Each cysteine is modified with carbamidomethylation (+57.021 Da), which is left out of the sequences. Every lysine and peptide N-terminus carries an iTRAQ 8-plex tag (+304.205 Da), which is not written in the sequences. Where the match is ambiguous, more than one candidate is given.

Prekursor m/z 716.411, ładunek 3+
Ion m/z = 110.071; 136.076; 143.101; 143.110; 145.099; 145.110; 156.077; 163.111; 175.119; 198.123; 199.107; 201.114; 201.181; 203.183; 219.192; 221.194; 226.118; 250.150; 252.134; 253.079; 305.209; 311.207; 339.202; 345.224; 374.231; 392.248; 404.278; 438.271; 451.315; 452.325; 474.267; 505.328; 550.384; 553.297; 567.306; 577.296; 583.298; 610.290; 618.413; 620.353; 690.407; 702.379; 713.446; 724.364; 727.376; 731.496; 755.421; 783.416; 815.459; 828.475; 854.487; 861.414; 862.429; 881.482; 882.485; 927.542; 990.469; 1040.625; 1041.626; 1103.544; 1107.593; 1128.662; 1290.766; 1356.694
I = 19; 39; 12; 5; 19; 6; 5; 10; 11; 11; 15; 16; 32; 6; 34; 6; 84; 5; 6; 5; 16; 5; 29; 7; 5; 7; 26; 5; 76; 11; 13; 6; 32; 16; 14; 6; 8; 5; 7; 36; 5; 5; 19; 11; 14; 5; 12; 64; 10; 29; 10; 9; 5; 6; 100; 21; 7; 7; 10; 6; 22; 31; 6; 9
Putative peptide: VSEYVPQIVDYVK - very high
Elemental formula: C86[13C]14H159N21[15N]2O28
Explained intensity: 60%
Neutral mass: 2146.211 Da
Stretches of unproven order: S2-E3, P6-Q7
Peak annotations: 136.076 (Y immonium), 198.123 (PQ-CO internal), 226.118 (PQ internal), 305.209 (whole tag), 339.202 (PQI internal), 404.278 (b1+), 438.271 (VPQI internal), 451.315 (y1+), 550.384 (y2+), 553.297 (PQIVD internal), 620.353 (b3+), 713.446 (y3+), 755.421 (a4+), 783.416 (b4+), 828.475 (y4+), 854.487 (a5+), 882.485 (b5+), 927.542 (y5+), 1040.625 (y6+), 1107.593 (b7+)
Likely also present: SLIIIDELGR (2+), giving 175.119 (y1+), 345.224 (y3+), 474.267 (y4+), 505.328 (b2+), 618.413 (b3+), 702.379 (y6+), 731.496 (b4+), 815.459 (y7+), 1041.626 (y9+)

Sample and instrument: Sampled organism(s): Penaeus vannamei. Recorded for this sample: material: hepatopancreas; treatment: white spot syndrome virus infection; time: 12 h post infection. Protease for the digest: trypsin. The peptides were measured on Q Exactive HF.